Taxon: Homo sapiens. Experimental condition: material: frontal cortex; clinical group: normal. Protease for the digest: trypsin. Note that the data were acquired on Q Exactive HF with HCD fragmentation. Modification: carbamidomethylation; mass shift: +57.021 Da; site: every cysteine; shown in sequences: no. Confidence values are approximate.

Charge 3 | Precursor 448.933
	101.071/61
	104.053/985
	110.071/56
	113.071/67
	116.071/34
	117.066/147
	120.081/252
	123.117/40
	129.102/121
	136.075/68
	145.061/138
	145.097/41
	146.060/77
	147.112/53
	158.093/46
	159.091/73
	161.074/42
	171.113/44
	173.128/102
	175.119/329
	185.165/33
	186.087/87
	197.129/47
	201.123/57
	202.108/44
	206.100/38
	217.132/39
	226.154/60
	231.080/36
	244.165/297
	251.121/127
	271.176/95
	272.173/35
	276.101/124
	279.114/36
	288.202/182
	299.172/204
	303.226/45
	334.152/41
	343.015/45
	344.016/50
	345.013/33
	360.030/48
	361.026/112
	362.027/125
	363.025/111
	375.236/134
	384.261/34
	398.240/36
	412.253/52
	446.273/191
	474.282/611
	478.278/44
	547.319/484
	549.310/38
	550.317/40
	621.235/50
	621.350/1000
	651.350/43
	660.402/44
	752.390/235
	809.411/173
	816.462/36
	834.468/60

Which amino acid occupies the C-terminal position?
R = arginine.

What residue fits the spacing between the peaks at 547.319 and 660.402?
gap=113.083; residue=leucine or isoleucine (L/I); residue mass=113.084

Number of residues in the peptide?
A total of 13 residues.

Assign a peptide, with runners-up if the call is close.
IGQIVSSITASLR, 0.99

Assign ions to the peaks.
101.071	imm Q
158.093	y1-17
171.113	b2
175.119	y1
271.176	a3
288.202	y2
299.172	b3
375.236	y3
384.261	a4
398.240	GQIV internal
412.253	b4
446.273	y4
547.319	y5
660.402	y6
816.462	y8-18
834.468	y8

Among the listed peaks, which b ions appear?
b2, b3 and b4.

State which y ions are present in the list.
y1, y2, y3, y4, y5, y6 and y8.

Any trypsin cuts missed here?
There are none.